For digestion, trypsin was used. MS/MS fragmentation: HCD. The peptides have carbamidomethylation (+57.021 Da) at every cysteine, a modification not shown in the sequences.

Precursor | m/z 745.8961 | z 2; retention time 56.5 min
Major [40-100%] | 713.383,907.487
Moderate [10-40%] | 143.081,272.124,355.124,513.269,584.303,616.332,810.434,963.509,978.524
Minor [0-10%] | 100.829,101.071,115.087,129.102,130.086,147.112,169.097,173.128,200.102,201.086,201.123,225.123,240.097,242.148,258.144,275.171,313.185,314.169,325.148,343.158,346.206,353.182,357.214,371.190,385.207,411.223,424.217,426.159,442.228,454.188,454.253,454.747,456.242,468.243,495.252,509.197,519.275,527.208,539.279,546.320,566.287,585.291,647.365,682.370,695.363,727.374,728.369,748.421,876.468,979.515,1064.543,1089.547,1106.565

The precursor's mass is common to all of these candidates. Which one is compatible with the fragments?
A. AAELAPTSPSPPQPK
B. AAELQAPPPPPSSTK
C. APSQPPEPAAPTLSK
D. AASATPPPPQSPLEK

Option B: AAELQAPPPPPSSTK.

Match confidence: 0.99
Fragment annotation: {"immonium Q": 101.071, "a2": 115.087, "y1-H2O": 129.102, "y1-NH3": 130.086, "b2": 143.081, "y1": 147.112, "internal AP": 169.097, "internal QA": 200.102, "internal AE": 201.086, "internal LQ": 242.148, "b3": 272.124, "internal LQA": 313.185, "internal AEL": 314.169, "internal ELQ-H2O": 353.182, "a4": 357.214, "internal ELQ": 371.190, "b4": 385.207, "internal AELQ": 442.228, "b5-H2O": 495.252, "b5": 513.269, "y5": 519.275, "b6-H2O": 566.287, "b6": 584.303, "y6": 616.332, "y7": 713.383, "y8": 810.434, "y9": 907.487, "y10": 978.524, "y11-NH3": 1089.547}